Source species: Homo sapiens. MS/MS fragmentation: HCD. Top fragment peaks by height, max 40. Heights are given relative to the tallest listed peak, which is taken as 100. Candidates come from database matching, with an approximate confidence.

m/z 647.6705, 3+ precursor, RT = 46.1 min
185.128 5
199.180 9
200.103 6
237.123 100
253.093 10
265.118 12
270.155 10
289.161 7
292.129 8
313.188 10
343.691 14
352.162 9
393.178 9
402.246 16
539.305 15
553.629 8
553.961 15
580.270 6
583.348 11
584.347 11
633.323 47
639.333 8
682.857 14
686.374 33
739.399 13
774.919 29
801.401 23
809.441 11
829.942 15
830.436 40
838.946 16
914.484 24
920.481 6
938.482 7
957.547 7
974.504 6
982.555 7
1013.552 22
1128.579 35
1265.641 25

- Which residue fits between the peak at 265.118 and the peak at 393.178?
  Between the peaks lies a gap of 128.060, matching glutamine (Q), for which the residue mass is 128.059.

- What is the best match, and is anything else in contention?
  - TYQALVHDVLDFHLNR [near certain, 99%]

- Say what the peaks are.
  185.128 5 internal-AL
199.180 9 ?
200.103 6 internal-QA
237.123 100 a2
253.093 10 internal-HD
265.118 12 b2
270.155 10 y4^2
289.161 7 y2
292.129 8 internal-YQ
313.188 10 internal-QAL
343.691 14 y5^2
352.162 9 internal-VHD
393.178 9 b3
402.246 16 y3
539.305 15 y4
553.629 8 ?
553.961 15 ?
580.270 6 ?
583.348 11 ?
584.347 11 ?
633.323 47 y10^2
639.333 8 ?
682.857 14 y11^2
686.374 33 y5
739.399 13 y12^2
774.919 29 y13^2
801.401 23 y6
809.441 11 ?
829.942 15 y14-18^2
830.436 40 y14-17^2
838.946 16 y14^2
914.484 24 y7
920.481 6 y15^2
938.482 7 ?
957.547 7 ?
974.504 6 ?
982.555 7 ?
1013.552 22 y8
1128.579 35 y9
1265.641 25 y10

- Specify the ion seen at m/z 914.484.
  m/z 914.484 is labelled y7, which refers to the last 7 residues (LDFHLNR), charge 1+.

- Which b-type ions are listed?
  b2 and b3.